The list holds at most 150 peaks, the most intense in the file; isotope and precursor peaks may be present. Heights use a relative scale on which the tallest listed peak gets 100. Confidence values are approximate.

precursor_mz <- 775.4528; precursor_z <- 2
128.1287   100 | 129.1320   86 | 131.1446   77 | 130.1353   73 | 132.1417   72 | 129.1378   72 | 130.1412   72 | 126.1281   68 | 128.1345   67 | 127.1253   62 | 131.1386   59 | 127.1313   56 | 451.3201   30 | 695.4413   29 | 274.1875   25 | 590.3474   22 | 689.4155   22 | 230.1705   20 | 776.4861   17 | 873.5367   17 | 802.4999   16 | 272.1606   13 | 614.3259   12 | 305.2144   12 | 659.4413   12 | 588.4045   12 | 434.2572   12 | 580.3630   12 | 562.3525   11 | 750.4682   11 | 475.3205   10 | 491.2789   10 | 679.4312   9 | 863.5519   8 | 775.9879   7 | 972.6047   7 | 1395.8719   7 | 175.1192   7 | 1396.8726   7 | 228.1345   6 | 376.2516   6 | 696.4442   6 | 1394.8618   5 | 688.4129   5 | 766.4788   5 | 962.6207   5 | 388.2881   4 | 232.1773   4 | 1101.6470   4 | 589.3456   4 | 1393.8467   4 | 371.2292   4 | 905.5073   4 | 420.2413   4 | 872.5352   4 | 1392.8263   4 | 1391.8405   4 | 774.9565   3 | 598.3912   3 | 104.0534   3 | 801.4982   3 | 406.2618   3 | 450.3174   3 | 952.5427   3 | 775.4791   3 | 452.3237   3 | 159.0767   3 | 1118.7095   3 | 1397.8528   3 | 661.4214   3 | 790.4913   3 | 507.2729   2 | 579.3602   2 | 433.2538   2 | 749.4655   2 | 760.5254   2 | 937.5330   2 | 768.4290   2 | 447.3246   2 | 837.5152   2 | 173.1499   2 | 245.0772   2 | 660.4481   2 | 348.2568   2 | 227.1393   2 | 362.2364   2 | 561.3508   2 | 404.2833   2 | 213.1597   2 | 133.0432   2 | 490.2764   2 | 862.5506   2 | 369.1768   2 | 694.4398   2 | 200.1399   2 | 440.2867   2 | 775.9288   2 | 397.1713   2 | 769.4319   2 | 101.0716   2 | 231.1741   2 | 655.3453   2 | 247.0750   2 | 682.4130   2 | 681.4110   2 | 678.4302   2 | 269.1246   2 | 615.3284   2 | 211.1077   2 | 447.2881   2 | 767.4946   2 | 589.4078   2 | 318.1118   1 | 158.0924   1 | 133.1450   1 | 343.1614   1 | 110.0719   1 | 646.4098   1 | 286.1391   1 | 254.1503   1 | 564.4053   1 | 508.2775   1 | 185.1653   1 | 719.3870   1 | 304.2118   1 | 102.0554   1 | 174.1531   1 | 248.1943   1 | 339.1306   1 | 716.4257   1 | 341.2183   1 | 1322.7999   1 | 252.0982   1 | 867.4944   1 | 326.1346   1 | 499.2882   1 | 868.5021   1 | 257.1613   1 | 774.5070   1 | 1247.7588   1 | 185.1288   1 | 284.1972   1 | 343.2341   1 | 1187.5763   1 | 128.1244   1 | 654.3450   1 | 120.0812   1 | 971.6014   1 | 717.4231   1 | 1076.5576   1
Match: SAIVQVDAAPFK[+304.2071] - secure, 99%
Formula: C65[13C]7H117N15[15N]2O20 | Measured neutral mass: 1548.891 Da | Order not fixed by the main ion series: S1-A2
Ions assigned: 101.07 [imm. Q] | 120.08 [imm. F] | 126.13 [reporter ion] | 127.13 [reporter ion] | 127.13 [reporter ion] | 128.12 [reporter ion] | 128.13 [reporter ion] | 128.13 [reporter ion] | 129.13 [reporter ion] | 129.14 [reporter ion] | 130.14 [reporter ion] | 130.14 [reporter ion] | 131.14 [reporter ion] | 131.14 [reporter ion] | 132.14 [reporter ion] | 133.15 [reporter ion] | 159.08 [b(2)] | 254.15 [b(3)-H2O] | 272.16 [b(3)] | 284.20 [internal AIV] | 286.14 [internal VDA] | 305.21 [tag ion] | 341.22 [internal IVQ] | 343.16 [internal QVD] | 343.23 [a(4)] | 371.23 [b(4)] | 440.29 [internal IVQV] | 451.32 [y(1)] | 452.32 [y(1) M+1] | 499.29 [b(5)] | 598.39 [y(2)] | 695.44 [y(3)] | 696.44 [y(3) M+1] | 766.48 [y(4)] | 837.52 [y(5)] | 952.54 [y(6)]

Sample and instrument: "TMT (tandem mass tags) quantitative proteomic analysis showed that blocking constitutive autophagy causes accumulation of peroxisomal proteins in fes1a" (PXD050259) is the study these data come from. Species: Arabidopsis thaliana. Sample details: material: seedlings; medium: MS solid medium. enzyme=trypsin. The peptide ions were fragmented by HCD; the mass spectrometer was Q Exactive HF.